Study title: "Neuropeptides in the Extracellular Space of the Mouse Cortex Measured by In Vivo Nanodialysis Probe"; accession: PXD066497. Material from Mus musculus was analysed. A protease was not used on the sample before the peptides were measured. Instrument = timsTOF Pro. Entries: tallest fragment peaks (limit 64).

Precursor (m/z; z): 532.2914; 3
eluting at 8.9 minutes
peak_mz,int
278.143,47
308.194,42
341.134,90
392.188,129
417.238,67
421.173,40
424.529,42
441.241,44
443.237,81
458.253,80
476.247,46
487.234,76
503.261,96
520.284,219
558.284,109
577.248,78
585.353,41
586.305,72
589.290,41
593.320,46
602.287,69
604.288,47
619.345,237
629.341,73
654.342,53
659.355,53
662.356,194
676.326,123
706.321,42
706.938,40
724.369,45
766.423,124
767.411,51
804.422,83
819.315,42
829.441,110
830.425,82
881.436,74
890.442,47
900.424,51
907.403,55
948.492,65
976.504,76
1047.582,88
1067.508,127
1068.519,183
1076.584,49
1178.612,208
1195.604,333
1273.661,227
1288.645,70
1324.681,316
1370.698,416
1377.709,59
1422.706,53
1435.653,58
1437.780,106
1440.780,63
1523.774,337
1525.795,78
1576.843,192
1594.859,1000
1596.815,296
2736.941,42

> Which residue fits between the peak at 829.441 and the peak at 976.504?
For a gap of 147.063, the match is phenylalanine (F), with residue mass 147.068.

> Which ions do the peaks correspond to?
[(392.188, "y3 +NMK"), (520.284, "y4 +K"), (619.345, "y5 +V"), (766.423, "y6 +F"), (881.436, "y7 +D"), (1067.508, "y9 +GE"), (1195.604, "y10 +K"), (662.356, "y11++ +K"), (829.441, "b8"), (976.504, "b9 +F"), (659.355, "b12++ +VKN"), (503.261, "y4-NH3"), (589.290, "y10-H2O++"), (593.320, "b11-H2O++"), (1594.859, "precursor")]

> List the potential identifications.
ASIKKGEDFVKNMK (confidence 99%)

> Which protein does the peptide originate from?
Malate dehydrogenase, mitochondrial (Mdh2, P08249), residues 325 to 338.

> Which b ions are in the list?
b8, b9 and b12.